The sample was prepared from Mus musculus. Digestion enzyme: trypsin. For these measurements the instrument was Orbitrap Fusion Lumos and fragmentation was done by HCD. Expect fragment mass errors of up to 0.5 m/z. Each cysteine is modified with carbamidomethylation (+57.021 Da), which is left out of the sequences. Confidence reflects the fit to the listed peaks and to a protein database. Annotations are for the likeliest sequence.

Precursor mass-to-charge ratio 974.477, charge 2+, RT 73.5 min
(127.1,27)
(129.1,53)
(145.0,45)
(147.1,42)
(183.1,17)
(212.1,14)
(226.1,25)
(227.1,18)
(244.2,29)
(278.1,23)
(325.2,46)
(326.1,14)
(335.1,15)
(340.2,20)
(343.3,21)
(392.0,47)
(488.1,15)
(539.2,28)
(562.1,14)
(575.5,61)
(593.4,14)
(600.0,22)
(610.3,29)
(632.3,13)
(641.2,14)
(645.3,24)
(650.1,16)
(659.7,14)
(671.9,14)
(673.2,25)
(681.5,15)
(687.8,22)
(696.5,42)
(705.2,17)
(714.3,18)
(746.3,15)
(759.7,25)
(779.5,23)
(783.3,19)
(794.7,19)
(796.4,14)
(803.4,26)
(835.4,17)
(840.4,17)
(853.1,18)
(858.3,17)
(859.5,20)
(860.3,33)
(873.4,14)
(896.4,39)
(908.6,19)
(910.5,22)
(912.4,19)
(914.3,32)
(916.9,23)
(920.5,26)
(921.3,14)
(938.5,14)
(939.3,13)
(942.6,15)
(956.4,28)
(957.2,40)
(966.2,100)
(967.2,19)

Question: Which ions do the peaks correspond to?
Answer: [(147.1, "y1 +K"), (278.1, "y2 +M"), (392.0, "y3 +N"), (539.2, "y4 +F"), (610.3, "y5 +A"), (860.3, "y7 +SY"), (803.4, "y14++"), (853.1, "y15++ +V"), (244.2, "b2 +DK"), (343.3, "b3 +V"), (645.3, "b6 +SSK"), (129.1, "y1-H2O"), (226.1, "b2-H2O"), (325.2, "b3-H2O")]

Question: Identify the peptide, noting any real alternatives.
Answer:
- DKVSSKNSLESYAFNMK - 99%

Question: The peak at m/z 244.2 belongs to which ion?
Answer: The peak at m/z 244.2 belongs to b2, i.e. the first 2 residues (DK), charge 1+.

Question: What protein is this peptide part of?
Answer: Heat shock cognate 71 kDa protein (Hspa8, P63017), residues 534 to 550.

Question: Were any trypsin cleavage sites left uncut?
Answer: It contains 2, located after K2 and K6.

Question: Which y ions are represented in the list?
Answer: y1, y2, y3, y4, y5, y7, y14 and y15.